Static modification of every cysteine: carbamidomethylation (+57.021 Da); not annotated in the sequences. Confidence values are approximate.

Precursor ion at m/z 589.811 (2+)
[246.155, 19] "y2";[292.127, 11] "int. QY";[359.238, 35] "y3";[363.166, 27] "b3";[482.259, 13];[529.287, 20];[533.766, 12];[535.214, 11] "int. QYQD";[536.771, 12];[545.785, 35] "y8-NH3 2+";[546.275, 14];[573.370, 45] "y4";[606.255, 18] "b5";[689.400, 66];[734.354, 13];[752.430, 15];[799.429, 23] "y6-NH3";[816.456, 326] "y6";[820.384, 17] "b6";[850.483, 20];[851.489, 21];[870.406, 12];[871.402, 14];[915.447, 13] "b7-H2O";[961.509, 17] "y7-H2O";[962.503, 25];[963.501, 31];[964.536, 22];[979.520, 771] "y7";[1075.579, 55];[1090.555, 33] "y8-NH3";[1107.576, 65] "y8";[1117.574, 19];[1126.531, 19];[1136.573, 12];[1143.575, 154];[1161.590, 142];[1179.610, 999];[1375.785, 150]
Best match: AQYQDK(hib)LAR
P(correct): 90%
Protein: ATPase family AAA domain-containing protein 3A (Atad3a, Q925I1)
Location: 129-137
Organism: Mus musculus

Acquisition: The sample under study is from Mus musculus. The sample: material: kidney. Enzyme used for proteolysis: trypsin. Instrument used: timsTOF Pro. Where isotope peaks gave a fragment's charge, it was converted to its singly charged m/z.